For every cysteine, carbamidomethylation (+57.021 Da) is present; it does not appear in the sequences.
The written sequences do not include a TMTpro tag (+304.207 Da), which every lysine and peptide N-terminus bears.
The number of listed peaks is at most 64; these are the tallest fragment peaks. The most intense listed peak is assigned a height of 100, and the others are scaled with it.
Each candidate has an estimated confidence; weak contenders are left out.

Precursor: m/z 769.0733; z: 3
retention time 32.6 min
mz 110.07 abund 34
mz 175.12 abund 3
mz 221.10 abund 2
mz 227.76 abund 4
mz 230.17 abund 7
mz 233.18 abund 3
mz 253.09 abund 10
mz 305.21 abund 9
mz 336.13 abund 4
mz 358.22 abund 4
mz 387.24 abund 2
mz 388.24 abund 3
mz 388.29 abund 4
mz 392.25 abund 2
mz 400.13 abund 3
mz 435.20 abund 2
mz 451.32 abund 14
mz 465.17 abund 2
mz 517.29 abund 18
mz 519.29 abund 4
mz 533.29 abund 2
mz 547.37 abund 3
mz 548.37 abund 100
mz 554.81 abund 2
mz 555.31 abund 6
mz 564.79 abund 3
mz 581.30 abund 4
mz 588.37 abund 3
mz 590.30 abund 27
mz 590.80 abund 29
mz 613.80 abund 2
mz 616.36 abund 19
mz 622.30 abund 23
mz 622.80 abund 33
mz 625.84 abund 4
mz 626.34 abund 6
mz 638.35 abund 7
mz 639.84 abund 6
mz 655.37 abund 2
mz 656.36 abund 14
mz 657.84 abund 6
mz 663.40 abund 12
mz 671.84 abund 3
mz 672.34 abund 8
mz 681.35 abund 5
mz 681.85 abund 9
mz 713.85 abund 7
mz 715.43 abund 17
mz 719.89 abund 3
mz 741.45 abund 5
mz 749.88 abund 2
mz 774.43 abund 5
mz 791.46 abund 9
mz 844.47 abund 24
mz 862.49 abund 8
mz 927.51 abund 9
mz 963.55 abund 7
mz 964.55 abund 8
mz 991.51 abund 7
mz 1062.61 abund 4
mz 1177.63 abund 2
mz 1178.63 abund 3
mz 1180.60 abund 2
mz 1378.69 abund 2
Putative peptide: PDVVEM(+15.99)HDVTAQDPK (confident, 99%)
PTMs: oxidation on M6 | Formula: C87[13C]14H163N21[15N]4O33S | Calculated monoisotopic mass: 2304.1917 Da | Mass error: +2.8 ppm | Intensity explained: 65% | Backbone bonds with an ion: 13 of 14 | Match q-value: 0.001 | Protein match: Splicing factor 3B subunit 2 (SF3B2, Q13435) | Residues: 472-486 | Measured neutral mass: 2304.198 Da | Order taken from the database: P1-D2
Ion assignments:
mz,ion
110.07,immonium H
253.09,int(HD)
305.21,intact tag
400.13,int(M(+15.99)HD)
451.32,y1+
517.29,b2+
548.37,y2+
564.79,b7++
588.37,a3+
616.36,b3+
622.30,b8++
622.80,b8++ M+1
663.40,y3+
671.84,b9++
715.43,b4+
774.43,y4-NH3+
791.46,y4+
844.47,b5+
862.49,y5+
927.51,b6-CH4SO+
963.55,y6+
964.55,y6+ M+1
991.51,b6+
1062.61,y7+
1177.63,y8+
1178.63,y8+ M+1

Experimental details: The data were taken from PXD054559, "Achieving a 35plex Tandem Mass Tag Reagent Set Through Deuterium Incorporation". The sample comes from Homo sapiens. Cell lysis in 8 M urea/EPPS, reduction (TCEP), alkylation (iodoacetamide), chloroform-methanol precipitation, Lys-C/trypsin digestion, TMTpro/TMTproD labelling with bridge channel, pooling, Sep-Pak desalting; Orbitrap Exploris 480 / Eclipse LC-MS/MS. Conditions of this sample: material: cells. The protein sample was treated with trypsin for digestion. Ions fragmented via HCD.